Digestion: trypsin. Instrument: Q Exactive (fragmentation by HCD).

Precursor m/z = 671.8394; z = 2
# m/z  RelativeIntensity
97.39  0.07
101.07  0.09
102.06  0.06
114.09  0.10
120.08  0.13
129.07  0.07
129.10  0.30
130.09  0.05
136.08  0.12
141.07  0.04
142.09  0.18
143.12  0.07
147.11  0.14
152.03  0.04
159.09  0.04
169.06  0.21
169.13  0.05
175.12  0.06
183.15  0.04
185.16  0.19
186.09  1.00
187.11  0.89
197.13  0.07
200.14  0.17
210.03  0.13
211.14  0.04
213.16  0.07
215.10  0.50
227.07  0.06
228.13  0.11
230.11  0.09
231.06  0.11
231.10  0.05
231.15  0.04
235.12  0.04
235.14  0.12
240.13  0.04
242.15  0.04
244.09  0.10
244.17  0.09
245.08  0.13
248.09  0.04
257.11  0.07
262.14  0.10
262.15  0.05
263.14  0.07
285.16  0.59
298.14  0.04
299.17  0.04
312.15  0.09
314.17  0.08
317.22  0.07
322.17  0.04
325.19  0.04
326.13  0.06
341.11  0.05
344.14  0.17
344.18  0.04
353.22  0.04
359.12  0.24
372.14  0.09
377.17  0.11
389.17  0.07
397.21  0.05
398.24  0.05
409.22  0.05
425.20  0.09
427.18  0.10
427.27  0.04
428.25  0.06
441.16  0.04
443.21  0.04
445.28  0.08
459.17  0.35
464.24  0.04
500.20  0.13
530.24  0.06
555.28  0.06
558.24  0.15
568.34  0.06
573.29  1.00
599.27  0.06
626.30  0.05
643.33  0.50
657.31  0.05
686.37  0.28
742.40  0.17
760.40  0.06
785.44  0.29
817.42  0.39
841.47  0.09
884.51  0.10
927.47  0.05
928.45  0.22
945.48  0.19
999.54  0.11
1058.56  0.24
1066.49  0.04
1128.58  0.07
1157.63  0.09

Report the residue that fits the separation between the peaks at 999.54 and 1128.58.
Delta = 129.04; match: glutamate (E) (residue mass 129.04).

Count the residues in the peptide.
12 amino acid residues.

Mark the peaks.
147.11 y1 +K, 262.14 y2 +D, 377.17 y3 +D, 573.29 y5 +PV, 686.37 y6 +I, 785.44 y7 +V, 884.51 y8 +V, 999.54 y9 +D, 1128.58 y10 +E, 215.10 b2 +DV, 344.14 b3 +E, 459.17 b4 +D, 558.24 b5 +V, 657.31 b6 +V, 129.10 y1-H2O, 130.09 y1-NH3, 555.28 y5-H2O, 326.13 b3-H2O, 441.16 b4-H2O, 187.11 a2, 530.24 a5, 312.15 internal-PVD, 314.17 internal-DVV, 427.18 internal-PVDD, 443.21 internal-VEDV, 102.06 E immonium

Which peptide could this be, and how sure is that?
DVEDVVIPVDDK (prob. 99%)

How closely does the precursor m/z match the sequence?
Taking 671.8405 as the calculated m/z, the error equals -1.6 ppm.

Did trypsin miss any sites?
No missed cleavages.

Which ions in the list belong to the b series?
b2, b3, b4, b5 and b6.